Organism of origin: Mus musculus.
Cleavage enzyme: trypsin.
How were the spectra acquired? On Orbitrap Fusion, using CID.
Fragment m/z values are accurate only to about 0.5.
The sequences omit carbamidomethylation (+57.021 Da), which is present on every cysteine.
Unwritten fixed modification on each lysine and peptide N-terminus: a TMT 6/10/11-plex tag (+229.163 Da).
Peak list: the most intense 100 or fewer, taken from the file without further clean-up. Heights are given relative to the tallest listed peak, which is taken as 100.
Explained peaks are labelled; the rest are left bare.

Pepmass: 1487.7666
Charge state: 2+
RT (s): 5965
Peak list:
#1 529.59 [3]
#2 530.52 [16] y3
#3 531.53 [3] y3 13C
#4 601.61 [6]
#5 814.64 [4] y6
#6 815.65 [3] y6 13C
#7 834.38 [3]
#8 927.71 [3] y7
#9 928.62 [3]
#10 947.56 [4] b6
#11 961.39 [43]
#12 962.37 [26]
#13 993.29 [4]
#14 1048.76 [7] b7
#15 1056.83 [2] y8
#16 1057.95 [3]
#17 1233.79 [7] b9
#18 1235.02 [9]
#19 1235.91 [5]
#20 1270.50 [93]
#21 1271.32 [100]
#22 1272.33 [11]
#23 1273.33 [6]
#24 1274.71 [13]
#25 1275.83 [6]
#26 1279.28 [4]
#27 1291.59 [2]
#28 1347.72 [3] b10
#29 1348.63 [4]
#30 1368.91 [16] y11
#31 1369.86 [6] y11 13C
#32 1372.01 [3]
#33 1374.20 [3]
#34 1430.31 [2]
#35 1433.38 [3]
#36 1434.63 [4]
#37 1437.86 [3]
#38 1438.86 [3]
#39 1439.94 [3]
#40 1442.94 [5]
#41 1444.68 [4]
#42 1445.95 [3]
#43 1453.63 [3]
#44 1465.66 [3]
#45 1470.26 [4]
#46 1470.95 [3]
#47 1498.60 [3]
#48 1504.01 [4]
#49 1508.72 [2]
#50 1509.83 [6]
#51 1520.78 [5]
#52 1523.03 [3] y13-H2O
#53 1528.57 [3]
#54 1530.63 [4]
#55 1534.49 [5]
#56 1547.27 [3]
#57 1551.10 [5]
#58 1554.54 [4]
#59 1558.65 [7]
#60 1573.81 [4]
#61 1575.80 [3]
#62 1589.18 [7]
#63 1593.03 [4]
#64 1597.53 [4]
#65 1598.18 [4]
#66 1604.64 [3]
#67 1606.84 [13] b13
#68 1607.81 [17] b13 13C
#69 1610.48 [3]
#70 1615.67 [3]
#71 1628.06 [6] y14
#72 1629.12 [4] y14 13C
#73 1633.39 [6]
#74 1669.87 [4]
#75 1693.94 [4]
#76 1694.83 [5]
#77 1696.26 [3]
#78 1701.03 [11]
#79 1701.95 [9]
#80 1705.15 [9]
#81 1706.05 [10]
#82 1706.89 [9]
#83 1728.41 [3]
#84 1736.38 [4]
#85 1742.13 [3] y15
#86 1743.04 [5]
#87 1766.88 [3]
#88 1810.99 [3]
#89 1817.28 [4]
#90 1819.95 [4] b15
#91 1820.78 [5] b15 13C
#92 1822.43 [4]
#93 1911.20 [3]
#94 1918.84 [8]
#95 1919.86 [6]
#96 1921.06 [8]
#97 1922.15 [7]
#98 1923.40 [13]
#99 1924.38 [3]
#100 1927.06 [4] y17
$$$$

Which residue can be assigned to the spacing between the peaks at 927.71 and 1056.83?
Gap of 129.12 observed, consistent with residue mass 129.04 for glutamate (E).

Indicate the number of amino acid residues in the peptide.
Number of residues: 24.

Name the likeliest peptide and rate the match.
EEMSQLTGQNSGDVNVEINVAPGK
Confidence: 0.99

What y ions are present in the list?
y3, y6, y7, y8, y11, y14, y15 and y17.